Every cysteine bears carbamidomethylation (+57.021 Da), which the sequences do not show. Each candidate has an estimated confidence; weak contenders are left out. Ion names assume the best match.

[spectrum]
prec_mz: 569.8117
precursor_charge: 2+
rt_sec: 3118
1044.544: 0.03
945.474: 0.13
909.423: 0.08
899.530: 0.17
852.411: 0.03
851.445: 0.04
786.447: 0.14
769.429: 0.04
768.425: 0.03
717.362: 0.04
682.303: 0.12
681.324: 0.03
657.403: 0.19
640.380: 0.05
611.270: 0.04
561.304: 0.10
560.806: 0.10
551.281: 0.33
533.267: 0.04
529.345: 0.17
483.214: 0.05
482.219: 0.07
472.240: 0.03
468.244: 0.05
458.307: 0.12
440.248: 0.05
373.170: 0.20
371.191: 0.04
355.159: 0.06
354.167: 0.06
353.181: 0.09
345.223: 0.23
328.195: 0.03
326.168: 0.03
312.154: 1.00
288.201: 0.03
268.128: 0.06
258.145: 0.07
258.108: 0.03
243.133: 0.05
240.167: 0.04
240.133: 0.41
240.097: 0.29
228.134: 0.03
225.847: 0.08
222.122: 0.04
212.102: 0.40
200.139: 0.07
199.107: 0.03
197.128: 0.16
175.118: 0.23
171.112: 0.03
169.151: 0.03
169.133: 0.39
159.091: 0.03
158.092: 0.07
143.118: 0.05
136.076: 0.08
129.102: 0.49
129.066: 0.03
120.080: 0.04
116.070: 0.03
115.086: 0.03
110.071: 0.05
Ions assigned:
175.118: y_1
288.201: y_2
345.223: y_3
458.307: y_4
529.345: y_5
657.403: y_6
786.447: y_7
899.530: y_8
240.097: b_2
353.181: b_3
482.219: b_4
681.324: b_6
158.092: y_1-NH3
328.195: y_3-NH3
640.380: y_6-NH3
212.102: a_2
560.806: precursor-H2O++
561.304: precursor-NH3++
354.167: int E[Dehydrated]LE
371.191: int LEQ
Peptide matches:
* QE[Dehydrated]LEQALGIR (prob. 85%)
Mods: dehydration on E2; Cleavages seen: 8 of 9; Species: Homo sapiens; Order taken from the database: Q1-E2

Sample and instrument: Organism of origin: Homo sapiens. Sample conditions: strain: Expi293F; material: purified recombinant PBAF complex bound to acetylated nucleosome; treatment: DSS cross-linking with ADP-BeF3. The protein sample was treated with trypsin for digestion. Fragmentation: HCD; instrument: Q Exactive.